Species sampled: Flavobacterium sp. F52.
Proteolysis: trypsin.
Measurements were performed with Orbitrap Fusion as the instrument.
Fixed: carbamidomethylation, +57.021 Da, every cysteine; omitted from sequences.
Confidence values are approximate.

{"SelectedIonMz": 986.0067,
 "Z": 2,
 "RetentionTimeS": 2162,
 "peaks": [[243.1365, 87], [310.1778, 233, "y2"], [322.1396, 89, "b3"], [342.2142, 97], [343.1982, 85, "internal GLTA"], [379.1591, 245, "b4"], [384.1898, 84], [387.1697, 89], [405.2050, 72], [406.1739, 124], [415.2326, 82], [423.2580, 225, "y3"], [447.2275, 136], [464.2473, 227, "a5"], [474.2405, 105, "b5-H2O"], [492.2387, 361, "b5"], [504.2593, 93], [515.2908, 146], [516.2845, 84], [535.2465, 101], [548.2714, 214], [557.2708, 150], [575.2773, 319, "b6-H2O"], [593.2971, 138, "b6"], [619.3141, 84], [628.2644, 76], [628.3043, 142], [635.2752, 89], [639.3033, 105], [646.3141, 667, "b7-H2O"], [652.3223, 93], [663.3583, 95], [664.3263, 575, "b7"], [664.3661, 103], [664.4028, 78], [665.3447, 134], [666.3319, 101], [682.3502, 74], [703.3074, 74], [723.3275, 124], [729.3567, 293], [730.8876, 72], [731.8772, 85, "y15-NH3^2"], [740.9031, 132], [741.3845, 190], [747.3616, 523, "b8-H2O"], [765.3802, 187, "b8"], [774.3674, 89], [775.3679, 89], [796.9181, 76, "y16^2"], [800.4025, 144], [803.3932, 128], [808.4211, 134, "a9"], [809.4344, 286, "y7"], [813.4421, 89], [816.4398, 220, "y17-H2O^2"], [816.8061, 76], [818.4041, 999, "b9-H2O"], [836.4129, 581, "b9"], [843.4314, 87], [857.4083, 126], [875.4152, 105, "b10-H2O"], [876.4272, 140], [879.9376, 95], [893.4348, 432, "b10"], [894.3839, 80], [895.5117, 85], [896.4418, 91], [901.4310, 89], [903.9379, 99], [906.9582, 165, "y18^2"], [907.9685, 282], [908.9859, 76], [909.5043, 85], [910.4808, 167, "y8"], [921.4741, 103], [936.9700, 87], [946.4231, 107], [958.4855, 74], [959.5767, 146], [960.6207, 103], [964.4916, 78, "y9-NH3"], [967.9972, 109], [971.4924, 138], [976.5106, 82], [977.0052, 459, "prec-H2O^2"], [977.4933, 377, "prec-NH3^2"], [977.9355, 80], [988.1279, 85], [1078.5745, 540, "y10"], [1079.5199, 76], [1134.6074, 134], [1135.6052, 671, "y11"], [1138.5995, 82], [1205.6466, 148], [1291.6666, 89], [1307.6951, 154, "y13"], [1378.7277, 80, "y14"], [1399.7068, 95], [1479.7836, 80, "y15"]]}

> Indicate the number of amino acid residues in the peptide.
It contains 20 residues.

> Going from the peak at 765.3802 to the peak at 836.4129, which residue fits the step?
With a residue mass of 71.0371, alanine (A) matches the gap of 71.0327.

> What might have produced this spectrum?
ASYGLTATAGPATN[Deamidated]SLAIYK - high

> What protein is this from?
TonB-dependent receptor, plug (NU08_2201, A0A444VYC0, Flavobacterium anhuiense), residues 855 to 874 (other genes whose proteins hold it: 2).

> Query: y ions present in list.
y2, y3, y7, y8, y10, y11, y13, y14, y15, y16 and y18.

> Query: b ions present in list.
b3, b4, b5, b6, b7, b8, b9 and b10.

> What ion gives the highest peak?
The ion observed at m/z 818.4041 is b9-H2O. It represents the first 9 residues (ASYGLTATA), charge 1+ after loss of water.